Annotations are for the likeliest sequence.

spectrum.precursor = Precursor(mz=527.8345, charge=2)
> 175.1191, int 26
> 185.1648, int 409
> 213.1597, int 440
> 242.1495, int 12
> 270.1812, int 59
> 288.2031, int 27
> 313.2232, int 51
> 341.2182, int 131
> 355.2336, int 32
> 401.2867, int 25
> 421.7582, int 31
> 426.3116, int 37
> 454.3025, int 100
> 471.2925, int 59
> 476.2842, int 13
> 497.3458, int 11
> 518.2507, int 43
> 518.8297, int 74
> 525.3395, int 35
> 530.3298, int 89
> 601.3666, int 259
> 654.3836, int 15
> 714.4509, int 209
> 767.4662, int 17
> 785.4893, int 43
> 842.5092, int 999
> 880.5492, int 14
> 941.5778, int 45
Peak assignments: [(175.12, "y1"), (288.20, "y2"), (401.29, "y3"), (530.33, "y4"), (601.37, "y5"), (714.45, "y6"), (785.49, "y7"), (842.51, "y8"), (421.76, "y8++"), (941.58, "y9"), (471.29, "y9++"), (213.16, "b2"), (270.18, "b3"), (341.22, "b4"), (454.30, "b5"), (525.34, "b6"), (654.38, "b7"), (767.47, "b8"), (880.55, "b9"), (185.16, "a2"), (313.22, "a4"), (497.35, "a6"), (518.83, "precursor-H2O++"), (242.15, "int(GAL)")]
What it could be: {"LVGALAELLR": "99%"}
Molecular formula: C48H87N13O13 | Calculated monoisotopic mass: 1053.6546 Da | Mass error: -0.2 ppm | Order not shown by the fragments: none

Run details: Conditions of this sample: run type: standard. Tandem mass spectra were obtained by HCD. These are synthetic peptides, not a digest.